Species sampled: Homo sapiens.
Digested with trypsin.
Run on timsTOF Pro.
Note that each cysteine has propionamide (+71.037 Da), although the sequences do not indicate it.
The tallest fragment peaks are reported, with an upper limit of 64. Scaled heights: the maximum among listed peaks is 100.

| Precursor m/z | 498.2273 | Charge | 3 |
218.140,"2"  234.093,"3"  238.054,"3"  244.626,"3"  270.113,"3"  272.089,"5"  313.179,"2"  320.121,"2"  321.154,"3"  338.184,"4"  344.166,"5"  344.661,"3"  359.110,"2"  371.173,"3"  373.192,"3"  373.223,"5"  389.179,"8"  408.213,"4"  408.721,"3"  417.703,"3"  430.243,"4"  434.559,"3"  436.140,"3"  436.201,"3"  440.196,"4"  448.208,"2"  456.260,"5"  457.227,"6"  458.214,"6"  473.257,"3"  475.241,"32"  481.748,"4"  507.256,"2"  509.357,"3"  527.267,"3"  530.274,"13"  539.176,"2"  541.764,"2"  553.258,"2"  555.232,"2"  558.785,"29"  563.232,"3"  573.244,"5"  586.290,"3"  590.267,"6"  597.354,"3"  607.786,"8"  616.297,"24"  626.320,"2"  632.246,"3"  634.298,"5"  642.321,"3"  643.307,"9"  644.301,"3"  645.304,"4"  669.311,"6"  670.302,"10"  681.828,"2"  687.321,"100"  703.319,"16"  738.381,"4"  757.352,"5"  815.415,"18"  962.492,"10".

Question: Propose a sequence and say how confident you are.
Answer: SCDGPFKPDHYR, near certain, 99%

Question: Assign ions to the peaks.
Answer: 338.184 (y2+) | 475.241 (y3+) | 590.267 (y4+) | 687.321 (y5+) | 344.166 (y5++) | 815.415 (y6+) | 408.213 (y6++) | 962.492 (y7+) | 481.748 (y7++) | 530.274 (y8++) | 558.785 (y9++) | 616.297 (y10++) | 703.319 (y11++) | 321.154 (y2-NH3+) | 458.214 (y3-NH3+) | 573.244 (y4-NH3+) | 669.311 (y5-H2O+) | 670.302 (y5-NH3+) | 607.786 (y10-NH3++) | 234.093 (a2+) | 373.223 (PFK internal) | 430.243 (GPFK internal)

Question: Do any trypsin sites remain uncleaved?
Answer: None.

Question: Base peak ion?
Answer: The signal at m/z 687.321 corresponds to y5+, namely the last 5 residues (PDHYR), charge 1+.